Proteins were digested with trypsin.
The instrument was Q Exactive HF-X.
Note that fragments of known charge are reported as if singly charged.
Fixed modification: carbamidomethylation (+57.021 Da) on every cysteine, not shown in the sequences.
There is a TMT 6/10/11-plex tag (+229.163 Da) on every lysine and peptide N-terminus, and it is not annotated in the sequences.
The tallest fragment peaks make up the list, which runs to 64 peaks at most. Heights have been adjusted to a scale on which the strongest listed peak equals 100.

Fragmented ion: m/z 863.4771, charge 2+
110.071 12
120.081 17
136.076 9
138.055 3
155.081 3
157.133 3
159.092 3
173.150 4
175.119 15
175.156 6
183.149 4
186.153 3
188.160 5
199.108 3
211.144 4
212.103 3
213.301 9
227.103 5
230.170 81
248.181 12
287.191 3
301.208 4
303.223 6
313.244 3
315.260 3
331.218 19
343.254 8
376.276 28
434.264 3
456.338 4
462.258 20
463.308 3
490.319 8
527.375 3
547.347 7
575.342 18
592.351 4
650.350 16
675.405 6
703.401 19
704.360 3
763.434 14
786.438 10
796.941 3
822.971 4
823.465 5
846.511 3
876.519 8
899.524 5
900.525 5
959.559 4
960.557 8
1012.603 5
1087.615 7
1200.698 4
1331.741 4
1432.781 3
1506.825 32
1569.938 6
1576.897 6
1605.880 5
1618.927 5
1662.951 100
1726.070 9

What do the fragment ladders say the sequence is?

Neutral precursor mass: 1724.940 Da, from m/z 863.4771 at charge 2+.

The y series is read from the C-terminus and starts from water plus a proton (19.018):
y1 376.276: +357.258 = K(+229.16)
y2 490.319: +114.043 = N
y3 650.350: +160.031 = C(+57.02)
y4 763.434: +113.084 = L/I
y5 876.519: +113.085 = L/I
Intact peptide (MH+) less the final y ion: 849.43 = residues left unassigned

The b series goes from the N-terminus, and its starting value is a proton (1.007):
b1 331.218: +330.211 = T with the terminal +229.16
b2 462.258: +131.040 = M
b3 575.342: +113.084 = L/I
b4 703.401: +128.059 = Q

Joining the ladders at b 703.401 and y 876.519: 147.03 = M(+15.99)

Matched peptide: TMLQM[Oxidation]ILCNK. Calculated mass: 1724.939 Da. The ladders do not distinguish L from I.

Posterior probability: 99%
Peak assignments:
y1: 376.276
y2: 490.319
y3: 650.350
y4: 763.434
y5: 876.519
b1: 331.218
b2: 462.258
b3: 575.342
b4: 703.401
y6-CH4SO: 959.559
y7-CH4SO: 1087.615
y8-CH4SO: 1200.698
y9-CH4SO: 1331.741
b5-CH4SO: 786.438
b6-CH4SO: 899.524
b7-CH4SO: 1012.603
a1: 303.223
a2: 434.264
a3: 547.347
a4: 675.405
whole tag: 230.170
b6-CH4SO 13C: 900.525